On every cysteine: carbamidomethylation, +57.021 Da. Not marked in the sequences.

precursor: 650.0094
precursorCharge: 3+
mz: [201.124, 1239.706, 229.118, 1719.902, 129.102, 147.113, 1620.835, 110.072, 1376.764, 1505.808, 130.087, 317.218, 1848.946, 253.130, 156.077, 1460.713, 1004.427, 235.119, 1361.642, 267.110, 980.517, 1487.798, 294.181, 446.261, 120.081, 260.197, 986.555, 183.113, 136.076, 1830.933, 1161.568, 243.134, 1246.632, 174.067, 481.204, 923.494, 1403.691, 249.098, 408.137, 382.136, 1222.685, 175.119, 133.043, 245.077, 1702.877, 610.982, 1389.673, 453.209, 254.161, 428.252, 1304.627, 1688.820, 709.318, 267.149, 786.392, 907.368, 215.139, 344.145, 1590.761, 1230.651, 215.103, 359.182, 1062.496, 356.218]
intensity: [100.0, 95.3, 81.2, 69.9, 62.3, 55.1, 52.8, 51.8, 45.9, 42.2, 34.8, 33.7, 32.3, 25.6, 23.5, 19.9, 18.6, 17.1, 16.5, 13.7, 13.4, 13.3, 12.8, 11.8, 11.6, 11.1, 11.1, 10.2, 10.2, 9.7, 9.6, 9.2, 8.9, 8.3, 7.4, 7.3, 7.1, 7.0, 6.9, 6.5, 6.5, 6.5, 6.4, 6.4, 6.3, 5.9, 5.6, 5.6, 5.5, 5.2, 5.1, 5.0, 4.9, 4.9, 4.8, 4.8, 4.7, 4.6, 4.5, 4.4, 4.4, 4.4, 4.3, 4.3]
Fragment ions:
- y1 +K, 147.113
- y2 +L, 260.197
- y3 +G, 317.218
- y4 +E, 446.261
- y9, 986.555
- y11 +PR, 1239.706
- y12 +H, 1376.764
- y13 +E, 1505.808
- y14 +D, 1620.835
- y15 +V, 1719.902
- y16 +E, 1848.946
- b2 +VE, 229.118
- b6, 709.318
- b12, 1389.673
- b15 +IEG, 1688.820
- y1-18, 129.102
- y1-17, 130.087
- y4-18, 428.252
- y11-17, 1222.685
- y13-18, 1487.798
- y15-17, 1702.877
- y16-18, 1830.933
- a2, 201.124
- internal-VD, 215.103
- internal-TI, 215.139
- internal-HP, 235.119
- internal-IE, 243.134
- internal-DE, 245.077
- internal-EH-18, 249.098
- internal-PR, 254.161
- internal-EH, 267.110
- internal-EVD, 344.145
- internal-DEH, 382.136
- internal-VDEH, 481.204
- imm(H), 110.072
Best candidate: VEVDEHPRPQTTIEGLK
ID confidence: confident
Modifications: none
Molecular formula: C84H138N24O29
Bonds covered: 12 of 16
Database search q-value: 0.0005
Observed mass: 1947.006 Da

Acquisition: Species listed for the study: Spodoptera frugiperda and Trichoplusia ni. The sample: strain: Sf21; material: cells; extract: tryptic peptides, high pH reversed-phase prefractionated; method: MaxQuant Andromeda peak list, HCD FTMS. The proteins had been digested by trypsin. Fragment m/z values are singly charged equivalents where a charge could be assigned, and as recorded otherwise.